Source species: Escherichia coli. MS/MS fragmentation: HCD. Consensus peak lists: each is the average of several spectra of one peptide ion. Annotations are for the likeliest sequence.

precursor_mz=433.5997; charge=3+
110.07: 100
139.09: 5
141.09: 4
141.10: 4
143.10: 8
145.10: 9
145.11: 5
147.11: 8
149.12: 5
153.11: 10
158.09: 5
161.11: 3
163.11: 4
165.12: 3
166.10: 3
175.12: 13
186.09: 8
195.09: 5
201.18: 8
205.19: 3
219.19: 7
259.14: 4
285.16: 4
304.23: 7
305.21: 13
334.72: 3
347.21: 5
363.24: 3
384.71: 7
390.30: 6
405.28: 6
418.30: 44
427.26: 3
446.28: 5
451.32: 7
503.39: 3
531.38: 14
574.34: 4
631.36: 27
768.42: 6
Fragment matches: y1 175.12; y3 347.21; y4 446.28; y5 574.34; y6 631.36; y7 768.42; y7++ 384.71; b1 418.30; b2 531.38; b3++ 334.72; b4++ 363.24; b5++ 427.26; y1-NH3 158.09; y2-NH3 259.14; a1 390.30; a2 503.39; internal-GQ 186.09; internal-HG 195.09; internal-GQV 285.16; Imm-H 110.07; cleaved tag 305.21
Putative peptide: (itraq8)-LIHGQVATR
Estimated confidence: 0.99
Modifications: an iTRAQ 8-plex tag on the N-terminus
Elemental formula: C50[13C]7H99N18[15N]O15
Bond coverage: 7 of 8
Protein: PTS system mannose-specific EIIAB component (manX, P69797)
Protein positions: 173-181
Species: Escherichia coli